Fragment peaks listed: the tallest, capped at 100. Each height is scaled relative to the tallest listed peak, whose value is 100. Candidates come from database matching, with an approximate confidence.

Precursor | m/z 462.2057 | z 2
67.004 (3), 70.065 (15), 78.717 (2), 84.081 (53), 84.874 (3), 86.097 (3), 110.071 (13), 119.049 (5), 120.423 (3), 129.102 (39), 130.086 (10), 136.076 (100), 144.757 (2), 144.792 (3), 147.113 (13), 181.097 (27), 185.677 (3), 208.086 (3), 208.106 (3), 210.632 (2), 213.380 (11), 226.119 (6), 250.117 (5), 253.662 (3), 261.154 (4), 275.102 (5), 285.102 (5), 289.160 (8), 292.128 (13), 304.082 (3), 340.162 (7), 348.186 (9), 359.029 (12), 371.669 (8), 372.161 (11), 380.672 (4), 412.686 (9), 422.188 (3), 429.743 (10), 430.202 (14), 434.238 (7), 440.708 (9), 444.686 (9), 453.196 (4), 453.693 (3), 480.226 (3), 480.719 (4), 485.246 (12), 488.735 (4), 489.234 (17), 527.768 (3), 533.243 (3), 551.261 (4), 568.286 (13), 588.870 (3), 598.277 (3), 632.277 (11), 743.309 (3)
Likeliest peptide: YQM(+15.99)HSNK
Probability correct: 99%
Other contenders: none
Chemical formula: C38H58N12O13S
Precursor mass error: +0.2 ppm
Explained intensity: 58%
Bonds covered: 6 of 6
Observed mass: 922.397 Da
Residues whose order the peaks leave open: none
Fragment ions: imm K-NH3 (84.081) | imm H (110.071) | y1-H2O (129.102) | y1-NH3 (130.086) | imm Y (136.076) | y1 (147.113) | y2 (261.154) | b2-NH3 (275.102) | b2 (292.128) | y3 (348.186) | y6-H2O++ (371.669) | y6-NH3++ (372.161) | y6++ (380.672) | p-CH4SO++ (430.202) | p-H2O++ (453.196) | p-NH3++ (453.693) | y4 (485.246) | y5 (632.277) | y6-NH3 (743.309)

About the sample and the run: This one is from Maribacter sp. MAR_2009_72. Cleavage enzyme: trypsin. Note that the data were acquired on Q Exactive HF with HCD fragmentation.